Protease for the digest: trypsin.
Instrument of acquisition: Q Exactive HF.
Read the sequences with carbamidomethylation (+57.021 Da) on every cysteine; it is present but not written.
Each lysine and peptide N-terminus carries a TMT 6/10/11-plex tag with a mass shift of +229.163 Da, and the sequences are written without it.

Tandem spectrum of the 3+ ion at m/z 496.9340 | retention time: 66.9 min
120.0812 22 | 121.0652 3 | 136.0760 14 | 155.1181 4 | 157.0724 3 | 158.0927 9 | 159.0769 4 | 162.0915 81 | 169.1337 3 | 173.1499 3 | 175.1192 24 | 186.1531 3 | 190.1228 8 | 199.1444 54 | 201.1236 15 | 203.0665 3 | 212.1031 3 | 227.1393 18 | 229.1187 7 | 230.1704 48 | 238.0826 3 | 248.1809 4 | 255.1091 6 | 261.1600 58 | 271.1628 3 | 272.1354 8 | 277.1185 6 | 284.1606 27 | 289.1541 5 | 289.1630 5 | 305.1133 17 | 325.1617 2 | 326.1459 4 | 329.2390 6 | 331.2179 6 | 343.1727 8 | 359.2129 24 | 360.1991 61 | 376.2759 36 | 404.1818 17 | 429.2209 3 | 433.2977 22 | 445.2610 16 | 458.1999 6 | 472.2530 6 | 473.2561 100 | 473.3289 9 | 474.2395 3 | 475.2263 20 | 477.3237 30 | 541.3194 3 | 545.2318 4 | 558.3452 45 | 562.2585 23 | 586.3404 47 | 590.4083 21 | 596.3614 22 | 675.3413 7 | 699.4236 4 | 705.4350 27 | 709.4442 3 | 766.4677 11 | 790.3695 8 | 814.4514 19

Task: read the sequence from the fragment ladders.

The precursor at m/z 496.9340, charge 3+, has a neutral mass of 1487.780 Da.

Take water plus a proton (19.018) as the start and read the y series from the C-terminus:
y1 175.1192: +156.1014 = R
y2 289.1630: +114.0438 = N
y3 360.1991: +71.0361 = A
y4 475.2263: +115.0272 = a gap consistent with D
y5 562.2585: +87.0322 = S
y6 675.3413: +113.0828 = L/I
y7 790.3695: +115.0282 = D
The gap from the last y ion to the whole peptide (MH+) is 698.42, which corresponds to a gap, left open

Series: b; read from: N-terminus; start: a proton (1.007):
b1 359.2129: +358.2056 = E with the terminal +229.16
b2 473.2561: +114.0432 = N
b3 586.3404: +113.0843 = L/I
b4 699.4236: +113.0832 = L/I
b5 814.4514: +115.0278 = D

Combined: ENLLDLS[115.0272]ANR. These steps give only the mass of each gap. L stands for leucine or isoleucine, which have the same mass.

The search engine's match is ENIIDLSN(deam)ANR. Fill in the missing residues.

115.0272 Da is N(deam), whose residues add up to 115.027.
Peptide mass: 1487.778 Da (calculated).

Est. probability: 0.99
Ion assignments: y1-NH3 (158.09); y1 (175.12); int LS (201.12); int SN(deam) (203.07); int ID (229.12); intact tag (230.17); y2-NH3 (272.14); y2 (289.16); a1 (331.22); y3-NH3 (343.17); b1 (359.21); y3 (360.20); a2 (445.26); y4-NH3 (458.20); b2 (473.26); y4 (475.23); y5-NH3 (545.23); a3 (558.35); y5 (562.26); b3 (586.34); y6 (675.34); b4 (699.42); y7 (790.37); b5 (814.45)